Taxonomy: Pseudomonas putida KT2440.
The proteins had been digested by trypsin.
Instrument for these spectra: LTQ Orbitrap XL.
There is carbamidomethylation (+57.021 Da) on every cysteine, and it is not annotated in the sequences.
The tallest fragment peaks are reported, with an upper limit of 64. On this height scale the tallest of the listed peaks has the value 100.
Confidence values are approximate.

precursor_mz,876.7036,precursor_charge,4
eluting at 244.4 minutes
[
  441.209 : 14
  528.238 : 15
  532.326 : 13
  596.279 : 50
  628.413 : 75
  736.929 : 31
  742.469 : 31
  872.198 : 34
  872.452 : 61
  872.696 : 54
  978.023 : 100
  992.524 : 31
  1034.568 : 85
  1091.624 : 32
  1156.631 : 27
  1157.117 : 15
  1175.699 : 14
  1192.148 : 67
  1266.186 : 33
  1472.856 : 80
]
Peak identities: 628.413 y6 | 1175.699 y11 | 1472.856 y14 | 736.929 y14^2+ | 978.023 y19^2+ | 1034.568 y20^2+ | 1156.631 y22^2+ | 1192.148 y23^2+ | 992.524 y28^3+ | 441.209 b4 | 528.238 b5 | 872.198 precursor-NH3^4+ | 872.452 precursor-NH3^4+ 13C | 872.696 precursor-NH3^4+ 13C2
Interpretation: PNTQSPYNAFAMLLSSNGHPVTPAELHGLLIGR isolated at M+1 (probable)
PTMs: none; Chemical formula: C156H244N44O46S; Matched intensity: 80%; Backbone bonds with an ion: 9 of 32; Observed mass: 3502.785 Da (M+1 peak)